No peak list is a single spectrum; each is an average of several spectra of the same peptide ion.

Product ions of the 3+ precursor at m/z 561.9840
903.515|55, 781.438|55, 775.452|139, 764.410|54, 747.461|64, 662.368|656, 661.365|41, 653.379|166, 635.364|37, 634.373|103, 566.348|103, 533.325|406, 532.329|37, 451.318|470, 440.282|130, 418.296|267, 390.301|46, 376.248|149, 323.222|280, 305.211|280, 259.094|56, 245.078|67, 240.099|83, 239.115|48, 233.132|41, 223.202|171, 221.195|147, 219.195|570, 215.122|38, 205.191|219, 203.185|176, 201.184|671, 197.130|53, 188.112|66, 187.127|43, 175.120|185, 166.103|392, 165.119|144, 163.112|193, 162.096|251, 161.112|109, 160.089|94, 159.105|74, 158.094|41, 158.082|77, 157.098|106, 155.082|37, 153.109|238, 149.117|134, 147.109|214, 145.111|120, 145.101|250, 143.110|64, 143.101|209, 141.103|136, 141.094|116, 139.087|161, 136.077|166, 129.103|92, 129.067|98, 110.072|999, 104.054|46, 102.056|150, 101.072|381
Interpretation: (itraq8)-LDEIQQSDK(itraq8) [almost certain, 99%]
Mods: an iTRAQ 8-plex tag on the N-terminus and an iTRAQ 8-plex tag on K9
Chemical formula: C58[13C]14H122N18[15N]2O25
Share of listed intensity explained: 30%
Cleavages seen: 8 of 8
Protein's organism: Escherichia coli
Residues the ladder does not order: none
Assigned peaks:
101.07	Q immonium
102.06	E immonium
305.21	intact tag
390.30	a(1)
418.30	b(1)
451.32	y(1)
533.33	b(2)
566.35	y(2)
634.37	a(3)
635.36	y(3)-H2O
653.38	y(3)
662.37	b(3)
747.46	a(4)
764.41	y(4)-NH3
775.45	b(4)
781.44	y(4)
903.52	b(5)

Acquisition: Material from Escherichia coli was analysed. Fragmented by HCD.